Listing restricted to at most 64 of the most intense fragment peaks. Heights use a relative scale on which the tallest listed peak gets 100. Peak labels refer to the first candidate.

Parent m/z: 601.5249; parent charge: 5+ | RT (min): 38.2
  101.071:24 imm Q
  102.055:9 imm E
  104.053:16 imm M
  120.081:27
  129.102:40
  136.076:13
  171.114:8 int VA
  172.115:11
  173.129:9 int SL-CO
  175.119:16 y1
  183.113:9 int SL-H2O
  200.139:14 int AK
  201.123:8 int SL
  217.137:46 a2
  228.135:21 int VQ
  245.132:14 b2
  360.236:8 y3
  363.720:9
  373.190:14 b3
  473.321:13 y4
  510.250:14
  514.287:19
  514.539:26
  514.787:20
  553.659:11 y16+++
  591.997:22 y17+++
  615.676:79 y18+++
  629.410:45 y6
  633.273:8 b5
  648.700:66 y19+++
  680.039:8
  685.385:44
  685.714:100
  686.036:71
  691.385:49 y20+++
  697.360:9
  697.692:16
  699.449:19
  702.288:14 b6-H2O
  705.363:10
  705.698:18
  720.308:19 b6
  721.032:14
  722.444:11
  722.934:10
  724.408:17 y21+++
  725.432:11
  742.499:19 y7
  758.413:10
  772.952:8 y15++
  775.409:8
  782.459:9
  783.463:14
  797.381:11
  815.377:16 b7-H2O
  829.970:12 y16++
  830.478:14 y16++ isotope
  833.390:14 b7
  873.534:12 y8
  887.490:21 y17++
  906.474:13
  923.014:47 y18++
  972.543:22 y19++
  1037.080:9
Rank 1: MIQMESLVQVADNTGARSAKMIGVIGKR, secure
Formula: C126H223N39O39S3
Monoisotopic mass: 3002.5828 Da
Precursor error: +1.8 ppm
Explained intensity: 56%
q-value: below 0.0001
Protein: Large ribosomal subunit protein uL14 (rplN, B2UMS9)
Position in protein: 1-28
Measured neutral mass: 3002.588 Da
Order taken from the database: M1-I2, M4-E5, T14-K20, G23-V24, G26-K27

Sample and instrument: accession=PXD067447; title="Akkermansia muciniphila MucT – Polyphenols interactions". The biological material was derived from Akkermansia muciniphila ATCC BAA-835. Experimental condition: strain: MucT (ATCC BAA-835); material: cells; medium: basal medium; treatment: vehicle control; time: 21 h. The protease used was trypsin. MS/MS on Orbitrap Exploris 480, fragmentation by HCD.